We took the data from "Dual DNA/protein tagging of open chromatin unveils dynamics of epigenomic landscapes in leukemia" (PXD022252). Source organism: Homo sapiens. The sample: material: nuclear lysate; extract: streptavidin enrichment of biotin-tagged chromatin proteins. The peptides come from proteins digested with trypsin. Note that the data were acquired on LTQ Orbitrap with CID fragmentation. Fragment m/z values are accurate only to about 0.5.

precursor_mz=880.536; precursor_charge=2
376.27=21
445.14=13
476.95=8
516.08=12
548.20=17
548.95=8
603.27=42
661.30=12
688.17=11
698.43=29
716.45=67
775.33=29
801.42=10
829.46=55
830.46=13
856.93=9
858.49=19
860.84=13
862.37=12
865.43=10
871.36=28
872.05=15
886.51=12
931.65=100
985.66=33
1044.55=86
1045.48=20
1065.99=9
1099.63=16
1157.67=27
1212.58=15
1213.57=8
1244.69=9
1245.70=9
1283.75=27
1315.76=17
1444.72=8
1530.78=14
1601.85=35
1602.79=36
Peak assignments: 376.27 y1 +K[TMT6plex] | 548.20 y3 +AT | 661.30 y4 +L | 775.33 y5 +N | 931.65 y7 +GV | 1044.55 y8 +I | 1157.67 y9 +I | 1244.69 y10 +S | 1315.76 y11 +A | 445.14 b2 +[TMT6plex]-SQ | 516.08 b3 +A | 603.27 b4 +S | 716.45 b5 +I | 829.46 b6 +I | 886.51 b7 +G | 985.66 b8 +V | 1099.63 b9 +N | 1212.58 b10 +L | 1283.75 b11 +A | 698.43 b5-H2O | 688.17 a5 | 801.42 a6 | 858.49 a7 | 871.36 precursor-H2O++ | 830.46 b6 iso1 | 1045.48 y8 iso1 | 1213.57 b10 iso1 | 1245.70 y10 iso1
Best hit: [TMT6plex]-SQASIIGVNLATK[TMT6plex] (confidence 0.99)
Modified residues: a TMT 6/10/11-plex tag on the N-terminus and a TMT 6/10/11-plex tag on K13
Molecular formula: C72[13C]8H140N18[15N]2O23
Share of listed intensity explained: 81%
Bonds covered: 11 of 12
Protein: Kinesin-like protein KIF20B (KIF20B, Q96Q89)
Protein's organism: Homo sapiens
Order not fixed by the main ion series: S1-Q2